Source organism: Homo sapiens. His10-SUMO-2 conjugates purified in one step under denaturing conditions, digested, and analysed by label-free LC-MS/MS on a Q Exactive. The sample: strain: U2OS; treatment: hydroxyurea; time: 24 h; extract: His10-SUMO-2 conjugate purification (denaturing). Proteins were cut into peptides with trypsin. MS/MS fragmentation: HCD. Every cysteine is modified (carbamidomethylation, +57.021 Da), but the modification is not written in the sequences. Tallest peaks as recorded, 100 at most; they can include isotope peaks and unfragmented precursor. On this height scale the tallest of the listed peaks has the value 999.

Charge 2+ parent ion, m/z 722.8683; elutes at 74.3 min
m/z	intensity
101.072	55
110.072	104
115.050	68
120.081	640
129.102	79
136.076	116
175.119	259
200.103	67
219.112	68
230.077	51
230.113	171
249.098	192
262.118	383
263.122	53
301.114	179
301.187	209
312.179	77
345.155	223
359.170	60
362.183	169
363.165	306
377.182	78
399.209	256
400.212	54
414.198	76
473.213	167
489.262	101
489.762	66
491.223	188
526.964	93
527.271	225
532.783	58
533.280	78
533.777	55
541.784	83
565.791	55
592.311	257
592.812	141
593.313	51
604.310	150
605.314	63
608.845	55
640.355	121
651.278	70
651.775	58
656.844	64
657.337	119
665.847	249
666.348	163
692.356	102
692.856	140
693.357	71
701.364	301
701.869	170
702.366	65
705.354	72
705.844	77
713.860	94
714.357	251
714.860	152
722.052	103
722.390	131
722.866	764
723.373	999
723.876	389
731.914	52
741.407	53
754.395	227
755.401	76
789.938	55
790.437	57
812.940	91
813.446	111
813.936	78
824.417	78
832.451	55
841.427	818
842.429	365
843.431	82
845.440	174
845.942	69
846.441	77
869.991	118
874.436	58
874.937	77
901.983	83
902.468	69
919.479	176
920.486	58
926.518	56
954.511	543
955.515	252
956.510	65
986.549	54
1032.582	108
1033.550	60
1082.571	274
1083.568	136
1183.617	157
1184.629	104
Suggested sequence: [Carbamyl]-AFTQLSNLQSHR
Chance of being right: 99%
Modified residues: carbamylation on the N-terminus
Monoisotopic mass: 1443.7219 Da
Precursor mass error: +0.1 ppm
Share of listed intensity explained: 69%
Protein's organism: Homo sapiens
Observed mass: 1443.722 Da
Fragment matches: 723.373 p++ isotope, 841.427 y7, 722.866 p++, 120.081 imm(F), 954.511 y8, 723.876 p++ 2nd isotope, 262.118 b2, 842.429 y7 isotope, 363.165 b3, 1082.571 y9, 175.119 y1, 592.311 y10++, 399.209 y3, 955.515 y8 isotope, 714.357 p-NH3++, 665.847 y11++, 754.395 y6, 527.271 y4, 345.155 b3-H2O, 491.223 b4, 230.113 internal TQ, 473.213 b4-H2O, 666.348 y11++ isotope, 1183.617 y10, 714.860 p-NH3++ isotope, 604.310 b5, 592.812 y10++ isotope, 1083.568 y9 isotope, 640.355 y5, 657.337 y11-NH3++, 110.072 imm(H), 1184.629 y10 isotope, 713.860 p-H2O++, 541.784 y9++, 843.431 y7 2nd isotope, 377.182 internal FTQ, 533.280 y9-NH3++, 312.179 y2, 755.401 y6 isotope, 115.050 b1, 656.844 y11-H2O++, 605.314 b5 isotope, 359.170 internal FTQ-H2O, 532.783 y9-H2O++, 101.072 imm(Q), 533.777 y9-NH3++ isotope, 400.212 y3 isotope, 263.122 b2 isotope, 593.313 y10++ 2nd isotope
Likely co-fragmented peptide: DNALLSAIEESRK, 2+, precursor 723.38. Ions: 230.077 b2, 301.114 b3, 414.198 b4, 832.451 y7, 919.479 y8